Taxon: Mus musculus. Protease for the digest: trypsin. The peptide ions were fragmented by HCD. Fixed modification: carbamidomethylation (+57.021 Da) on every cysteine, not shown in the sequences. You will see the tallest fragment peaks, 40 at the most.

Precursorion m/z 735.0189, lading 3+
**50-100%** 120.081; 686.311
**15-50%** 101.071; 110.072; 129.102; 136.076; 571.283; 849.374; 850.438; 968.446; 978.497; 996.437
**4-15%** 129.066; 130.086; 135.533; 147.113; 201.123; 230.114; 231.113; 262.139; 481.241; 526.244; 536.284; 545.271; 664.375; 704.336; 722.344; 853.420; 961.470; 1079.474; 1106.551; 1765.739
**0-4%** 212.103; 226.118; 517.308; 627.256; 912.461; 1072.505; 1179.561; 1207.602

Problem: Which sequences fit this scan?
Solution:
- DIREGDYFTQQGEFRVDK: 99%

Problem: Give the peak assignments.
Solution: 120.081 is immonium F; 686.311 is b6; 849.374 is b7; 136.076 is immonium Y; 101.071 is immonium Q; 850.438 is y7; 996.437 is b8; 129.102 is y1-H2O; 978.497 is y8; 968.446 is a8; 571.283 is b5; 147.113 is y1; 664.375 is y5; 130.086 is y1-NH3; 201.123 is a2; 1079.474 is b9-H2O; 230.114 is int. TQ; 961.470 is y8-NH3; 1106.551 is y9; 262.139 is y2; 545.271 is y9-NH3 2+; 481.241 is y8-NH3 2+; 1207.602 is y10; 517.308 is y4; 212.103 is int. TQ-H2O

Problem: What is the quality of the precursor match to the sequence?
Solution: Calculation gives m/z 735.0187, hence an error of +0.3 ppm.

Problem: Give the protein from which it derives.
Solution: Dolichyl-diphosphooligosaccharide--protein glycosyltransferase subunit STT3B (Stt3b, Q3TDQ1), residues 686 to 703.

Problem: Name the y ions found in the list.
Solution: y1, y2, y4, y5, y7, y8, y9 and y10.